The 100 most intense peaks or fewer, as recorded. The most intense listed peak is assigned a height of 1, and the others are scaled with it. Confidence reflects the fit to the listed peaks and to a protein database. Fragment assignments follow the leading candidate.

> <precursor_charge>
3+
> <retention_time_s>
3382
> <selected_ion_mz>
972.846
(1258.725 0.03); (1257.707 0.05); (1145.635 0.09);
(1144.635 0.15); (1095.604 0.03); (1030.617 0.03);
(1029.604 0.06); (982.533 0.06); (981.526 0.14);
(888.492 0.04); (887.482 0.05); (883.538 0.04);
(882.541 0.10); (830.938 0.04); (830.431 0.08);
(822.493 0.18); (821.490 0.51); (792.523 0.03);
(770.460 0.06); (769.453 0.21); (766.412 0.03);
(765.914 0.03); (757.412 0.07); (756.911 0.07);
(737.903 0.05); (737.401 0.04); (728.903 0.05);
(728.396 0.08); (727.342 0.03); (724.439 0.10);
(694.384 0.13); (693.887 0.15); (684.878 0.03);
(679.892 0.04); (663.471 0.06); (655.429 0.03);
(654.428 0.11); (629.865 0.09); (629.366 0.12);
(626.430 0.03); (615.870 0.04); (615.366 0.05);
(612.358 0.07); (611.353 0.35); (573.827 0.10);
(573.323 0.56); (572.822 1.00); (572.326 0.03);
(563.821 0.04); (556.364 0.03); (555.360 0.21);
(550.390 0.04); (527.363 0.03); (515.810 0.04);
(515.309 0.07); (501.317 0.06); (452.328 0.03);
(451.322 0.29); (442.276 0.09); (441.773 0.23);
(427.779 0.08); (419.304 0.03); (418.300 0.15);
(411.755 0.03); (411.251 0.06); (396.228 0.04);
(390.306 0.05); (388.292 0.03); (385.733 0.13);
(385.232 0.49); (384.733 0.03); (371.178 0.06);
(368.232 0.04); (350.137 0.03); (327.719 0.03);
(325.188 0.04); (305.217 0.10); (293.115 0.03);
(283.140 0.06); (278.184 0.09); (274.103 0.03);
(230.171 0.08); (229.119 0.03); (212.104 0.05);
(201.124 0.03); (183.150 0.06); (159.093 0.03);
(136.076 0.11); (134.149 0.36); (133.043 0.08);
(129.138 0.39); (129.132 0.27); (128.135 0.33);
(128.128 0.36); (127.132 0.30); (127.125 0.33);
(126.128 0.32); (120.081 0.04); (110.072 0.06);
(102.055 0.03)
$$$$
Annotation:
451.322	y1
611.353	y2
724.439	y3
821.490	y4
411.251	y4++
981.526	y5
418.300	b1
555.360	b2
278.184	b2++
654.428	b3
327.719	b3++
769.453	b4
385.232	b4++
882.541	b5
441.773	b5++
1029.604	b6
515.309	b6++
1144.635	b7
572.822	b7++
629.366	b8++
693.887	b9++
737.401	b10++
765.914	b11++
830.431	b12++
563.821	b7-H2O++
684.878	b9-H2O++
728.396	b10-H2O++
756.911	b11-H2O++
390.306	a1
527.363	a2
626.430	a3
201.124	internal DL-CO
229.119	internal DL
274.103	internal ESG
293.115	internal EY
350.137	internal GEY
371.178	internal LC(cam)P
102.055	Imm-E
110.072	Imm-H
120.081	Imm-F
133.043	Imm-C(cam)
136.076	Imm-Y
305.217	tag ion
126.128	reporter
127.125	reporter
127.132	reporter
128.128	reporter
128.135	reporter
129.132	reporter
129.138	reporter
134.149	reporter
385.733	b4++ isotope
411.755	y4++ isotope
419.304	b1 isotope
442.276	b5++ isotope
452.328	y1 isotope
515.810	b6++ isotope
556.364	b2 isotope
573.323	b7++ isotope
573.827	b7++ 2nd isotope
612.358	y2 isotope
629.865	b8++ isotope
655.429	b3 isotope
694.384	b9++ isotope
728.903	b10-H2O++ isotope
737.903	b10++ isotope
757.412	b11-H2O++ isotope
766.412	b11++ isotope
770.460	b4 isotope
822.493	y4 isotope
830.938	b12++ isotope
883.538	b5 isotope
982.533	y5 isotope
1145.635	b7 isotope
Candidate: (tmtpro)-IHVDLFDLESGEYLC(cam)PLC(cam)K(tmtpro)
Reliability: 99%
PTMs: a TMTpro tag on the N-terminus, carbamidomethylation on C15, carbamidomethylation on C18 and a TMTpro tag on K19; Calculated monoisotopic mass: 2915.5058 Da; Bonds covered: 17 of 18; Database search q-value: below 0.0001; Species: Mus musculus; Measured neutral mass: 2915.516 Da; Stretches of unproven order: Y13-L14

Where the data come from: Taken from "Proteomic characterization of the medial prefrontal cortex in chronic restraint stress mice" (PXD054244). Biological source: Mus musculus. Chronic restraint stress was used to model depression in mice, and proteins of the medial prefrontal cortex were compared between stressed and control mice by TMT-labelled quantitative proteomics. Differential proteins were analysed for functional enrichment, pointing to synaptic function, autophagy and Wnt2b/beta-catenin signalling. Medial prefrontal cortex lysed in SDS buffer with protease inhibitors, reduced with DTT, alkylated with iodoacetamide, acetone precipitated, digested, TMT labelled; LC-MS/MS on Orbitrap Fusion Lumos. Experimental condition: material: medial prefrontal cortex. The peptides result from digestion with trypsin. Mass spectrometer: Orbitrap Fusion Lumos.